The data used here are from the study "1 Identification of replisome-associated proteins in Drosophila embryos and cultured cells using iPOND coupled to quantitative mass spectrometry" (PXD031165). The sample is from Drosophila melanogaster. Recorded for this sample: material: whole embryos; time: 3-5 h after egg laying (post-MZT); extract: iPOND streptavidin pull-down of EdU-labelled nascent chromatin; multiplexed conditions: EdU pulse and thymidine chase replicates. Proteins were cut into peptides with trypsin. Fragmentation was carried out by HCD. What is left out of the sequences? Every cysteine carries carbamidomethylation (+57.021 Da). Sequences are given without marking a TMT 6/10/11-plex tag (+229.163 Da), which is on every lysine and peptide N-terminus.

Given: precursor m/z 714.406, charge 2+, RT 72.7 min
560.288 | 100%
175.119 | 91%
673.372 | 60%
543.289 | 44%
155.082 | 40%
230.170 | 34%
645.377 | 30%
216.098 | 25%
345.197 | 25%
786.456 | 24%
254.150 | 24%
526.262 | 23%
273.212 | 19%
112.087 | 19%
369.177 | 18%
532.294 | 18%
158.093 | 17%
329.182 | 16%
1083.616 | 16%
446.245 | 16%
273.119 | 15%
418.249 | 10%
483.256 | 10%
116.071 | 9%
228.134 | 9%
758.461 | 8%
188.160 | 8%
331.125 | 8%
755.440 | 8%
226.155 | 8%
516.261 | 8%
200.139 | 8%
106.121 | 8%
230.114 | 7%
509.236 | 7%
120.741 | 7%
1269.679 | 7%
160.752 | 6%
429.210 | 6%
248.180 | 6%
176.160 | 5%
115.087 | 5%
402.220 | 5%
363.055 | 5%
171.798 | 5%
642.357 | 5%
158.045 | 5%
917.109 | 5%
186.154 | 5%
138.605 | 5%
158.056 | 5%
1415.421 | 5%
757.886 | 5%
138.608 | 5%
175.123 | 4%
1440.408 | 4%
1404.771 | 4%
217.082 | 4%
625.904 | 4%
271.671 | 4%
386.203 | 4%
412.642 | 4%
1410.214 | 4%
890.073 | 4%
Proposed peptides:
1) DTNILVPGVDR - firm
PTMs: only the fixed ones
Theoretical neutral mass: 1426.7983 Da
Cleavages seen: 7 of 10
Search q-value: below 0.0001
Protein: Carnosine dipeptidase 2, isoform A (Cndp2, Q8MT58)
Location: 258-268
Taxon: Drosophila melanogaster
Measured neutral mass: 1426.797 Da
Annotated peaks: b3 560.288, y1 175.119, b4 673.372, y5 543.289, int(PG) 155.082, whole tag 230.170, a4 645.377, int(TN) 216.098, b1 345.197, b5 786.456, int(VPG) 254.150, y5-NH3 526.262, imm(R-NH3) 112.087, int(PGVD) 369.177, a3 532.294, y1-NH3 158.093, int(TNI) 329.182, y10 1083.616, b2 446.245, y2-NH3 273.119, a2 418.249, int(NI) 228.134, a5 758.461, y7 755.440, int(NI-CO) 200.139, y4-NH3 429.210, y6 642.357